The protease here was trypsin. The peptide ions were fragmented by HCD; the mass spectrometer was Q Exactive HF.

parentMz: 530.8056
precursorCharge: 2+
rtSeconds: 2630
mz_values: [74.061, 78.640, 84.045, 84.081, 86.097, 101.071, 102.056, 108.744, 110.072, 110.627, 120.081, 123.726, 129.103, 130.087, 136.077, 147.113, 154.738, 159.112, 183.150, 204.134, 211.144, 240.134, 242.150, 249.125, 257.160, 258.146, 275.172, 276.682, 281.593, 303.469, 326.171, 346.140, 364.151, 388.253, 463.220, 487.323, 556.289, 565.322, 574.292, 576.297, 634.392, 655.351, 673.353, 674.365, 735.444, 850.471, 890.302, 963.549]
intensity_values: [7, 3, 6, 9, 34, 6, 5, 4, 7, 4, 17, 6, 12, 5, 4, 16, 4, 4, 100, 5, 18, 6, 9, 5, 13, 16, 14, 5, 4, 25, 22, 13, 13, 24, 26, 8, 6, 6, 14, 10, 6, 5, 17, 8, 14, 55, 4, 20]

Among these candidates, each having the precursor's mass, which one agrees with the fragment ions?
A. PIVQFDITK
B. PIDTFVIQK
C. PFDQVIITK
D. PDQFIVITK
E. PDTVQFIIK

B fits best.

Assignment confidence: 99%
Interpreted peaks:
* 74.061 = imm T
* 84.045 = imm Q-NH3
* 84.081 = imm K-NH3
* 86.097 = imm L/I
* 101.071 = imm Q
* 120.081 = imm F
* 129.103 = y1-H2O
* 130.087 = y1-NH3
* 147.113 = y1
* 183.150 = a2
* 211.144 = b2
* 242.150 = int IQ
* 249.125 = int TF
* 257.160 = y2-H2O
* 258.146 = y2-NH3
* 275.172 = y2
* 326.171 = b3
* 346.140 = int DTF-H2O
* 364.151 = int DTF
* 388.253 = y3
* 463.220 = int DTFV
* 487.323 = y4
* 574.292 = b5
* 634.392 = y5
* 655.351 = b6-H2O
* 673.353 = b6
* 735.444 = y6
* 850.471 = y7
* 963.549 = y8